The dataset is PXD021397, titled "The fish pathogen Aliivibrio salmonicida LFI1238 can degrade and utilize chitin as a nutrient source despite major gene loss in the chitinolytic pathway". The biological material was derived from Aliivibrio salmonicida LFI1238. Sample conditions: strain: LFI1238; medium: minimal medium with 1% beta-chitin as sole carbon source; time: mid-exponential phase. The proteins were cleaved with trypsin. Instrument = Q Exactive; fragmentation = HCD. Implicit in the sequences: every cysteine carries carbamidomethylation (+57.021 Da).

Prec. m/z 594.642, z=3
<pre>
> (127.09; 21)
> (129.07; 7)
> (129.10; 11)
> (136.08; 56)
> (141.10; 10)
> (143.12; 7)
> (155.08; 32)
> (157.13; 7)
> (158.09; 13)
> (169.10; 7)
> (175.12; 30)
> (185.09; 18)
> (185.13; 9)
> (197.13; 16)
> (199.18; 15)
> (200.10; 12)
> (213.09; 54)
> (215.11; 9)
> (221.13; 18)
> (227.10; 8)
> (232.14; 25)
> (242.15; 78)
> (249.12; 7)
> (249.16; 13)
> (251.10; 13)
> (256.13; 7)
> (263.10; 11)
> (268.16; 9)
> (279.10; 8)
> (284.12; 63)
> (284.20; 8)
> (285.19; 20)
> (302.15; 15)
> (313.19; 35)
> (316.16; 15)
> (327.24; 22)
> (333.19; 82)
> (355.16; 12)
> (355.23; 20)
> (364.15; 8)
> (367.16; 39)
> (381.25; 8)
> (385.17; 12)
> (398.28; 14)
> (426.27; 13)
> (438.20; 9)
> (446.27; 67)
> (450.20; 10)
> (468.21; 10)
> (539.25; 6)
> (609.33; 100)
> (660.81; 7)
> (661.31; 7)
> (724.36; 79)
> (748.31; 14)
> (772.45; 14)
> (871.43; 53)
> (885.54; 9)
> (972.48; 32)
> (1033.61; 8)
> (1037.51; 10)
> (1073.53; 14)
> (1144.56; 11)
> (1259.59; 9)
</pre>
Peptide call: AGLIAPDATTFDYITGR (confident)
PTMs: none | Formula: C80H124N20O26 | Theoretical neutral mass: 1780.8996 Da | Matched intensity: 74% | From protein: 3-isopropylmalate dehydratase large subunit (leuC, B6ELJ8) | Position in protein: 232-248 | Measured neutral mass: 1780.904 Da
Fragment annotation:
609.33 → y5
333.19 → y3
724.36 → y6
242.15 → b3
446.27 → y4
284.12 → internal-APD
136.08 → immonium Y
213.09 → internal-PD
871.43 → y7
972.48 → y8
175.12 → y1
232.14 → y2
327.24 → a4
355.23 → b4
185.09 → internal-PD-CO
221.13 → internal-TF-CO
316.16 → y3-NH3
1073.53 → y9
398.28 → a5
426.27 → b5
158.09 → y1-NH3
251.10 → internal-DY-CO
355.16 → internal-APDA
385.17 → internal-PDAT
263.10 → internal-FD
1144.56 → y10
141.10 → internal-AP-CO
1259.59 → y11
215.11 → y2-NH3
185.13 → internal-IA
364.15 → internal-TFD
284.20 → internal-GLI
279.10 → internal-DY
129.07 → b2
249.12 → internal-TF
157.13 → internal-IA-CO
169.10 → internal-AP
539.25 → internal-FDYI